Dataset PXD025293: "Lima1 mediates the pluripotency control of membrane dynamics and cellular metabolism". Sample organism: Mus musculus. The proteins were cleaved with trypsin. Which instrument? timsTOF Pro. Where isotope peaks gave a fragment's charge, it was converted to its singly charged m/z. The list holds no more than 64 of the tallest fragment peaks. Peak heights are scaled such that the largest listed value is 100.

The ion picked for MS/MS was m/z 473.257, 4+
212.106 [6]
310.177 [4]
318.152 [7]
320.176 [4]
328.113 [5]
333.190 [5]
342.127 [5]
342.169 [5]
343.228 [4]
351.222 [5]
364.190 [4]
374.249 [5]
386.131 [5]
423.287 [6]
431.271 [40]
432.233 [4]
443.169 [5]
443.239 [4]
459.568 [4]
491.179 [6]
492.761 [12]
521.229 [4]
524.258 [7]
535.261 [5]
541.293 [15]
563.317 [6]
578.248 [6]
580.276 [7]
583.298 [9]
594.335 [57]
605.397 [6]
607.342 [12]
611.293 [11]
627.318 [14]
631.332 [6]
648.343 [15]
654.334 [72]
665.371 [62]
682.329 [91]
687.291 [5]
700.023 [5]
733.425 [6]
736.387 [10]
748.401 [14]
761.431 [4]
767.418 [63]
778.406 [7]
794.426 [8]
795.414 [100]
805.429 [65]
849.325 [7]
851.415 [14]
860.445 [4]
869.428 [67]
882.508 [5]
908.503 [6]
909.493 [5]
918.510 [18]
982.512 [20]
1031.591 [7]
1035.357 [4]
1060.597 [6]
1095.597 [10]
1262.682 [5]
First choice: FGRYSALIIGM(ox)AYGAKR (almost certain, 99%)
Calculated mass: 1888.9982 Da | Share of listed intensity explained: 73% | Cleavages seen: 10 of 16 | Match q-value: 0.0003 | Species: Mus musculus | Residues whose order the peaks leave open: F1-Y4, G10-M11, A15-R17
Annotated peaks: 333.19 = y6++, 374.25 = y3+, 431.27 = y4+, 524.26 = b4+, 583.30 = a5+, 594.34 = y5+, 611.29 = b5+, 648.34 = y6-NH3+, 654.33 = a6+, 665.37 = y6+, 682.33 = b6+, 767.42 = a7+, 795.41 = b7+, 805.43 = y8-CH4SO+, 869.43 = y8+, 908.50 = b8+, 918.51 = y9-CH4SO+, 982.51 = y9+, 1031.59 = y10-CH4SO+, 1060.60 = b10-H2O+, 1095.60 = y10+, 1262.68 = y12-NH3+